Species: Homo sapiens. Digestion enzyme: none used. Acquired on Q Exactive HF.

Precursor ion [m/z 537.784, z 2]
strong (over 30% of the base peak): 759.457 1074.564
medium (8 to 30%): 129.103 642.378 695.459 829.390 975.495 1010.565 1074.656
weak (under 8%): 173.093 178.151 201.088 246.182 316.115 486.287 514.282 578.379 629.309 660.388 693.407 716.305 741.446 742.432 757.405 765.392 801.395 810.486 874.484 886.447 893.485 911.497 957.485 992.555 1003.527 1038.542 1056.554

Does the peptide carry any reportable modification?
Yes: oxidation on M6.

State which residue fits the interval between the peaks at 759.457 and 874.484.
The two peaks differ by 115.027; this matches aspartate (D), residue mass 115.027.

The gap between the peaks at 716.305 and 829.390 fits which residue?
Taking the difference yields 113.085, in agreement with leucine or isoleucine (L/I), residue mass 113.084.

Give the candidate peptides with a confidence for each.
AEDPRM[Oxidation]IKV
Posterior probability: 99%

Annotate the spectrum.
173.093 a2, 201.088 b2, 246.182 y2, 316.115 b3, 514.282 internal PRM[Oxidation]I, 642.378 internal PRM[Oxidation]IK, 695.459 y6-CH4SO, 716.305 b6, 742.432 y6-NH3, 759.457 y6, 765.392 b7-CH4SO, 801.395 a7, 810.486 y7-CH4SO, 829.390 b7, 874.484 y7, 893.485 b8-CH4SO, 957.485 b8, 1003.527 y8, 1074.564 p

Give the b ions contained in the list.
b2, b3, b6, b7 and b8.